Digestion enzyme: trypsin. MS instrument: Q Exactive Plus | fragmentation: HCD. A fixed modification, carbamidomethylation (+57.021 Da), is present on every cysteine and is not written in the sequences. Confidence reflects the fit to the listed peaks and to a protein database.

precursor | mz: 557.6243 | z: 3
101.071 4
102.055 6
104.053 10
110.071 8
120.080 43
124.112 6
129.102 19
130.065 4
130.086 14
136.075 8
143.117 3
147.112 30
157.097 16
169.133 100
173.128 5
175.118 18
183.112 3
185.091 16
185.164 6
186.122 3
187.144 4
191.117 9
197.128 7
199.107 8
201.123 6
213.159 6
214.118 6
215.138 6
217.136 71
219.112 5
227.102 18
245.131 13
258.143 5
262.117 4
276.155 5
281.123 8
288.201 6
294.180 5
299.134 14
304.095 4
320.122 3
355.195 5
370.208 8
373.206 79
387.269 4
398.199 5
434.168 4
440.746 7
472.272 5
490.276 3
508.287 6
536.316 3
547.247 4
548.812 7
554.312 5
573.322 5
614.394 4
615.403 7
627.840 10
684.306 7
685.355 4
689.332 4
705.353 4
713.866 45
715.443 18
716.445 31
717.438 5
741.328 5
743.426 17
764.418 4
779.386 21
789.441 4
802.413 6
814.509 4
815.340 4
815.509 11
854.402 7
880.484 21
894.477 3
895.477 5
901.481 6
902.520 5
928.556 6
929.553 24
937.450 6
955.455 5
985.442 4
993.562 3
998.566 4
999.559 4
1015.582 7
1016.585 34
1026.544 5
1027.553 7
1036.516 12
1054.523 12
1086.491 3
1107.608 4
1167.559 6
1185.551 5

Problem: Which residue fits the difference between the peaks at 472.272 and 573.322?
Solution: Gap: 101.050 | Match: threonine (T) | Residue mass: 101.048

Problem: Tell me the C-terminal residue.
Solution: That is lysine (K).

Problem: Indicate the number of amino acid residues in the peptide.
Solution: The peptide is 15 residues long.

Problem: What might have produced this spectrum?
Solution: LMGDFNLHGITVPEK
Conf.: 99%

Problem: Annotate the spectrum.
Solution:
y1 147.112
y2 276.155
y3 373.206
y4 472.272
y5 573.322
y7 743.426
y8 880.484
y8^2+ 440.746
y9 993.562
y10 1107.608
y10^2+ 554.312
y11^2+ 627.840
y12^2+ 685.355
y13^2+ 713.866
y14^2+ 779.386
b2 245.131
b9 985.442
y1-H2O 129.102
y1-NH3 130.086
y2-H2O 258.143
y3-H2O 355.195
y13-NH3^2+ 705.353
a2 217.136
MGD internal 304.095
GDF internal 320.122
GDFN internal 434.168
immonium E 102.055
immonium M 104.053
immonium H 110.071
immonium F 120.080

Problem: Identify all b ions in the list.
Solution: b2 and b9.